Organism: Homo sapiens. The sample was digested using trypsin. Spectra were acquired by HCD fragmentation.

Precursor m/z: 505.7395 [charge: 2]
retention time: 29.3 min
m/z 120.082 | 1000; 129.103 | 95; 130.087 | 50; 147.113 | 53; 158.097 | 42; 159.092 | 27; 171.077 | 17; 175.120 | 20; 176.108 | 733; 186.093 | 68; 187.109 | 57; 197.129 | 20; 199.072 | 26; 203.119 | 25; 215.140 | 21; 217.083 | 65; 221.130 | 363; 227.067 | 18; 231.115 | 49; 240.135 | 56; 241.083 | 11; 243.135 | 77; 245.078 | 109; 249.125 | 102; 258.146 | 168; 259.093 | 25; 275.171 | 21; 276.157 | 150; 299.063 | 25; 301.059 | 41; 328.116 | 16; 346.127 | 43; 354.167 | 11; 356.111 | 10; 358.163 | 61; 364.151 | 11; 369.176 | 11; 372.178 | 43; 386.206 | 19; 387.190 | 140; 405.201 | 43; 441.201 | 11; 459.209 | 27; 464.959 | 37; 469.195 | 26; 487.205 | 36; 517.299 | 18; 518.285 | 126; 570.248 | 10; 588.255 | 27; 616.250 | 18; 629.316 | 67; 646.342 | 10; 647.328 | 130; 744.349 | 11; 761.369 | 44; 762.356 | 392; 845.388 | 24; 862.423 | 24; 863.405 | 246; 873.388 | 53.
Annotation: 120.082 [immonium F]; 129.103 [y1-H2O]; 130.087 [y1-NH3]; 147.113 [y1]; 199.072 [TD-H2O internal]; 215.140 [EL-CO internal]; 217.083 [TD internal]; 221.130 [a2]; 227.067 [DE-H2O internal]; 231.115 [b2-H2O]; 241.083 [EQ(deam)-H2O internal]; 243.135 [EL internal]; 245.078 [DE internal]; 249.125 [b2]; 258.146 [y2-H2O]; 259.093 [EQ(deam) internal]; 276.157 [y2]; 328.116 [TDE-H2O internal]; 346.127 [TDE internal]; 354.167 [ELE-H2O internal]; 358.163 [DEL internal]; 364.151 [b3]; 372.178 [ELE internal]; 387.190 [y3-H2O]; 405.201 [y3]; 459.209 [TDEL internal]; 487.205 [DELE internal]; 518.285 [y4]; 629.316 [y5-H2O]; 647.328 [y5]; 744.349 [y6-H2O]; 762.356 [y6]; 845.388 [y7-H2O]; 863.405 [y7]
Peptide matches:
1. FTDELEQ(deam)K 0.99
Mods: deamidation on Q7 | Chemical formula: C44H67N9O18 | Monoisotopic mass: 1009.4604 Da | Precursor mass error: +4.0 ppm | Share of listed intensity explained: 72% | Cleavages seen: 7 of 7 | Source protein: tRNA selenocysteine 1-associated protein 1 (TRNAU1AP, Q9NX07) | Position in protein: 144-151 | Order not shown by the fragments: none